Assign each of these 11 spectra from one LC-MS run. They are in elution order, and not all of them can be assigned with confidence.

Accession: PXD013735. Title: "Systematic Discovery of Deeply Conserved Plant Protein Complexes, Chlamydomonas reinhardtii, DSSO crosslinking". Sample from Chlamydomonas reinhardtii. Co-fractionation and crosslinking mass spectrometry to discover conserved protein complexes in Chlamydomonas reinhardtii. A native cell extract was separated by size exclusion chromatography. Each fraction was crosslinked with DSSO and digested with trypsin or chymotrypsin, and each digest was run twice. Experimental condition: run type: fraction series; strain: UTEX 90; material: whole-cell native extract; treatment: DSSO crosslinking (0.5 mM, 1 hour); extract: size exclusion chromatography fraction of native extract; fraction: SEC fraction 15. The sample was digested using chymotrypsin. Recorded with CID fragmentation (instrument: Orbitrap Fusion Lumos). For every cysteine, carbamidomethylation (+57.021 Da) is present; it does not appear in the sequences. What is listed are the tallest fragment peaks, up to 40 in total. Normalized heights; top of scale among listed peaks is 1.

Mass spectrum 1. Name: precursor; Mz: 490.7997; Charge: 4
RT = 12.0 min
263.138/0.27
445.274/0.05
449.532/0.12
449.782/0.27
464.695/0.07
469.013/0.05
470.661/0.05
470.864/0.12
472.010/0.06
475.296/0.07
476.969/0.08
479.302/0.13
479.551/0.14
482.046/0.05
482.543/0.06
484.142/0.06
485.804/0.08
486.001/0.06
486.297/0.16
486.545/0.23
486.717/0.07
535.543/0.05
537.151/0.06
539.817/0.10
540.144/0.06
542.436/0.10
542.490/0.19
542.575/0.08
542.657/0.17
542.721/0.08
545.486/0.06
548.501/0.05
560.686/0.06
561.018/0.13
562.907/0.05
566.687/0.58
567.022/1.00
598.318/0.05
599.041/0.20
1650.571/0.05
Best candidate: none found
Measured neutral mass: 1959.170 Da

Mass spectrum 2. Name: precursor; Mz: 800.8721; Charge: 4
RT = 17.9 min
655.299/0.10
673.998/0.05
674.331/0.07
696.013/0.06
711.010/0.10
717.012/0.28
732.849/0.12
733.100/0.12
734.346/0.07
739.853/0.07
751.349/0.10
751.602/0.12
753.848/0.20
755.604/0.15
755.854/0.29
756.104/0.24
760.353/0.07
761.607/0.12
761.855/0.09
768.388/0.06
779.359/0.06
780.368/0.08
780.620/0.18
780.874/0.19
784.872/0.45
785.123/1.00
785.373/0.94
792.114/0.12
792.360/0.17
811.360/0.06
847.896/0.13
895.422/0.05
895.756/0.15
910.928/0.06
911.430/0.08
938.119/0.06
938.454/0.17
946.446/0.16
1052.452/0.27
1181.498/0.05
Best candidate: SADDKKEYDEKAAKDKERYQKEM[Oxidation]ESY (good, 90%)
Share of listed intensity explained: 64%
Protein match: Uncharacterized protein (CHLRE_06g261450v5, A8HXE1)
Measured neutral mass: 3199.459 Da
Assignments: b11(2+) = 655.299, y16(3+) = 673.998, y16(3+)+i = 674.331, y17(3+) = 717.012, y11(2+) = 753.848, y12-CH4SO(2+) = 779.359, p-CH4SO(4+) = 784.872, p-CH4SO(4+)+i = 785.123, p-CH4SO(4+)+2i = 785.373, y12(2+) = 811.360, b15(2+) = 847.896, y21(3+) = 895.422, y21(3+)+i = 895.756, y14(2+) = 910.928, y14(2+)+i = 911.430, y22(3+) = 938.119, y22(3+)+i = 938.454, y15(2+) = 946.446, b9 = 1052.452, b10 = 1181.498

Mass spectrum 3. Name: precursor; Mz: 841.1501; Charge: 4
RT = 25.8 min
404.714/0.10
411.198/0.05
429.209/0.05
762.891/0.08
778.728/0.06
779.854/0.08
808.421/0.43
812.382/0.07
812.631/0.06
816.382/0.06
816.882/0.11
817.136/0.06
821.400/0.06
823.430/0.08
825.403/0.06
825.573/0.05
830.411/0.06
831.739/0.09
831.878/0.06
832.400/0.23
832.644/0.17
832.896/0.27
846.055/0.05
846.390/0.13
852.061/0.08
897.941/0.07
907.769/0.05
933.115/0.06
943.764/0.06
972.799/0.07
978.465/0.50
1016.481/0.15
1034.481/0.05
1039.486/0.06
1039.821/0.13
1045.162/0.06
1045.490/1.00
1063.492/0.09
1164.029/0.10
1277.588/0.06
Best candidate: VQSNPDEVCPAGWKPGDKTM[Oxidation]KPDPKGSKEY (tentative, 60%)
Measured neutral mass: 3360.571 Da
Assignments: y7(2+) = 404.714, b4-H2O = 411.198, b4 = 429.209, y13(2+) = 762.891, y7 = 808.421, y29(4+) = 816.382, y22(3+) = 831.739, b23(3+) = 852.061, y24(3+) = 907.769, y26(3+) = 978.465, y27(3+) = 1016.481, y28(3+) = 1045.490, b23(2+) = 1277.588

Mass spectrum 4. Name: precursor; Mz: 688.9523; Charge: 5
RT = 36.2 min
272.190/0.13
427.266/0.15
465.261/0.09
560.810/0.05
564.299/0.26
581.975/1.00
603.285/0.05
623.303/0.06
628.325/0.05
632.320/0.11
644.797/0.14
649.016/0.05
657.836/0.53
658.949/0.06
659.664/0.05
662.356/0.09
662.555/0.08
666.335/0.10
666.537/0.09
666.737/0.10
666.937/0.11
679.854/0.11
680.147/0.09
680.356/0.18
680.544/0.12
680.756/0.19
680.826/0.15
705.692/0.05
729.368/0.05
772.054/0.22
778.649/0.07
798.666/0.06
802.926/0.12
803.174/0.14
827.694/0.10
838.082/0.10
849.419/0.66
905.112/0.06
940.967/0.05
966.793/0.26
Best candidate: TVRRAAATNADGAAGAGADGRSGVSAAEAEADRRVL (tentative, 60%)
Measured neutral mass: 3439.725 Da
Assignments: y4(2+) = 272.190, y8(2+) = 465.261, b11(2+) = 564.299, y17(3+) = 581.975, b13(2+) = 628.325, y22(3+) = 705.692, y23(3+) = 729.368, y25(3+) = 772.054, b28(3+) = 838.082, b19(2+) = 849.419, b32(3+) = 966.793

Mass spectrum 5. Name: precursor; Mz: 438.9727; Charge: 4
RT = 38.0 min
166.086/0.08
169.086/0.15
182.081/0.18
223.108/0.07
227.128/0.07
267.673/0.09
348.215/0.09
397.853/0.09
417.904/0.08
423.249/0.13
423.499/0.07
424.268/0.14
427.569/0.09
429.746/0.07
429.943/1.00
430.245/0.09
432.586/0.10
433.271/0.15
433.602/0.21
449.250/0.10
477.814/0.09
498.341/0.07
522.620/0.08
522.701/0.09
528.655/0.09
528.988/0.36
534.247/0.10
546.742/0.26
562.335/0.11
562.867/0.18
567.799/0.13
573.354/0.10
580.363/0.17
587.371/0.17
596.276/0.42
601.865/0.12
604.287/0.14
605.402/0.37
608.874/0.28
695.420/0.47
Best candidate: THIPIVCEDHKIQY (fair, 70%)
Measured neutral mass: 1751.862 Da
Assignments: y1 = 182.081, y9(3+) = 397.853, b4 = 449.250, y8(2+) = 546.742, b5 = 562.335, y9(2+) = 596.276

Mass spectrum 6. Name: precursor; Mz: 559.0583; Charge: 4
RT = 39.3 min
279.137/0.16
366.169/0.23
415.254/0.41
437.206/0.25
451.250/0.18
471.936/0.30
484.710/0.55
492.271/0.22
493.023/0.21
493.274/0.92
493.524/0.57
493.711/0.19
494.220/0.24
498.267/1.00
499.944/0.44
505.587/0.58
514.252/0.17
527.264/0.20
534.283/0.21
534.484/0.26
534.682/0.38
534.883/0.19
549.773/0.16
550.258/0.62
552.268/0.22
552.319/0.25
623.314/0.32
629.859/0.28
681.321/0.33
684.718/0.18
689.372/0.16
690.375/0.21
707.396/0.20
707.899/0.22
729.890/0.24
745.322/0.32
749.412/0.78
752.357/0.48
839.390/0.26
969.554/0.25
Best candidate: THVDVAIPANNKGKHSIGVLY (tentative, 55%)
Measured neutral mass: 2232.204 Da
Assignments: y4 = 451.250, y14(3+) = 499.944, b6 = 623.314, b20(3+) = 684.718, y14(2+) = 749.412

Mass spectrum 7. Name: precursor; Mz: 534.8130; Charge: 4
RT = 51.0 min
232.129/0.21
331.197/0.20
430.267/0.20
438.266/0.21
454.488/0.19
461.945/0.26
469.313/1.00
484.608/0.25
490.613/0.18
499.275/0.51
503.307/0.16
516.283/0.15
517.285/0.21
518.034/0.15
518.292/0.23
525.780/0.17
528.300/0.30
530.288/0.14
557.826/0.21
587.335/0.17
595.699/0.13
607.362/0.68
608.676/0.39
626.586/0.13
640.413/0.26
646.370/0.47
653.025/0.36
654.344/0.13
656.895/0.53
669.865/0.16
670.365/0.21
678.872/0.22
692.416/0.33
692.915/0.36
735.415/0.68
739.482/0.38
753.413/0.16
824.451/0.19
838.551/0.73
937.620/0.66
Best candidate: AKLPEDVAVVEHPPRRLPL (good, 90%)
Share of listed intensity explained: 32%
Protein match: Peptidase S49 domain-containing protein (CHLRE_06g267700v5, A0A2K3DN59)
Measured neutral mass: 2135.223 Da
Assignments: y11(3+) = 438.266, y12(3+) = 461.945, y9(2+) = 557.826, y10(2+) = 607.362, y16(3+) = 608.676, y17(3+) = 646.370, b6 = 654.344, y11(2+) = 656.895, y12(2+) = 692.416, y12(2+)+i = 692.915, b7 = 753.413, b8 = 824.451

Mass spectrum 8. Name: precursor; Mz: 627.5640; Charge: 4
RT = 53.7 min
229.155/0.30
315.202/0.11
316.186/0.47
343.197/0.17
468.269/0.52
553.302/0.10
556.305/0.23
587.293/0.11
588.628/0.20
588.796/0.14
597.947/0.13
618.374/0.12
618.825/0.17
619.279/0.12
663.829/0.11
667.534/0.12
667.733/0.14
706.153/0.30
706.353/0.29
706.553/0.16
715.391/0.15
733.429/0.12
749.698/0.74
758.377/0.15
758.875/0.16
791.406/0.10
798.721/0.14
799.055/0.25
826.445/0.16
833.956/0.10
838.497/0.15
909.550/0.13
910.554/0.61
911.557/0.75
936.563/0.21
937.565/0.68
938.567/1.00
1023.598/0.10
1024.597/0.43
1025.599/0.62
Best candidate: KIDDHM[Oxidation]GIAIAGLTGDGRSLCKY (tentative, 50%)
Measured neutral mass: 2506.227 Da
Assignments: y12(2+) = 663.829, y15(2+) = 791.406

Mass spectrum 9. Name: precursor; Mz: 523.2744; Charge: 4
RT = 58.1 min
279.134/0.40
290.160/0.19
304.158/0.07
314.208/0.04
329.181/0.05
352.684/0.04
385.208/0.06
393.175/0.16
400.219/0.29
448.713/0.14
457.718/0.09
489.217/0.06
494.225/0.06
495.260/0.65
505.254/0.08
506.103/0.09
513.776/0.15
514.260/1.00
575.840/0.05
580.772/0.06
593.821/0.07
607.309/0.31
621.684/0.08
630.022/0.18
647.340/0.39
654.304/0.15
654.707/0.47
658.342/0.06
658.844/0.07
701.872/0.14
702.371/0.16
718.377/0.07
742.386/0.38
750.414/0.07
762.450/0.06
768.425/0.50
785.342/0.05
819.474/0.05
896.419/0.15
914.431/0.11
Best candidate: SKDYIPAEDAAQAARKGIW (good, 90%)
Share of listed intensity explained: 24%
Protein match: TNase-like domain-containing protein (CHLRE_01g048150v5, A0A2K3E7W0)
Measured neutral mass: 2089.068 Da
Assignments: b5(2+) = 304.158, b6(2+) = 352.684, b4 = 494.225, y14(3+) = 495.260, y11(2+) = 593.821, b5 = 607.309, y12(2+) = 658.342, y12(2+)+i = 658.844, y14(2+) = 742.386

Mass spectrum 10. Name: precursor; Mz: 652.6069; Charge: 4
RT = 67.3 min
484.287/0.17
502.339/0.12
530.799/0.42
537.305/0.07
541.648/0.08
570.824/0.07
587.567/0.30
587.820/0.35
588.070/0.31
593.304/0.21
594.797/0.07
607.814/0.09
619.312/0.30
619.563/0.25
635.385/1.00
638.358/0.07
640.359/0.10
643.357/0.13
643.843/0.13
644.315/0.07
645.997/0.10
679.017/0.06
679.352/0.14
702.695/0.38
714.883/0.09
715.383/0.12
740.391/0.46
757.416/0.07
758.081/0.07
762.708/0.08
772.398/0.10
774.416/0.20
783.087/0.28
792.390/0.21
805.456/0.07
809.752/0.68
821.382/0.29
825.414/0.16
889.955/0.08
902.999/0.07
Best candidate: FLKLAVSAPHDGPVDGLPRIADRY (good, 90%)
Share of listed intensity explained: 46%
Protein match: Sulfatase N-terminal domain-containing protein (CHLRE_04g226050v5, A0A2K3DUM3)
Measured neutral mass: 2606.398 Da
Assignments: b4 = 502.339, y9(2+) = 530.799, y22(4+) = 587.567, y22(4+)+i = 587.820, y22(4+)+2i = 588.070, y16(3+) = 593.304, y18(3+) = 645.997, y19(3+) = 679.017, y19(3+)+i = 679.352, y20(3+) = 702.695, y13(2+) = 714.883, y13(2+)+i = 715.383, y21(3+) = 740.391, b22(3+) = 757.416, y14(2+) = 772.398, b15(2+) = 774.416, y22(3+) = 783.087

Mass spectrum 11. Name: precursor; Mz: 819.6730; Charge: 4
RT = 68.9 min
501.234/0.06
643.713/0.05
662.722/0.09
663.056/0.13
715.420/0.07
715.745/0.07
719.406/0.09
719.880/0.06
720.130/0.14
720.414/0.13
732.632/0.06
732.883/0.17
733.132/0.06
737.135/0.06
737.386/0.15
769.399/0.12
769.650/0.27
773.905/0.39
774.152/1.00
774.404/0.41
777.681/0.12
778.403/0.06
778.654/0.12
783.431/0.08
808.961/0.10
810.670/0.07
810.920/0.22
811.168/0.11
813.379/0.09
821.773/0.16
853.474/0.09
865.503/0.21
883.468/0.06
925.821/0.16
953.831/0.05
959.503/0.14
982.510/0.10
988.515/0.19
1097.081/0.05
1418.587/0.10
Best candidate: KVGAPARVGAVAPEDVVIKAGGTGM[Oxidation]DPSQTSFF (good, 90%)
Share of listed intensity explained: 26%
Protein match: 60S acidic ribosomal protein P0 (CHLRE_12g520500v5, A8J5Z0)
Measured neutral mass: 3274.663 Da
Assignments: y4 = 501.234, b20(3+) = 643.713, b21(3+) = 662.722, b21(3+)+i = 663.056, b25(3+) = 783.431, b17(2+) = 808.961, y7 = 813.379, b26(3+) = 821.773, b18(2+) = 865.503, b29(3+) = 925.821, b30(3+) = 959.503, b31(3+) = 988.515, y14 = 1418.587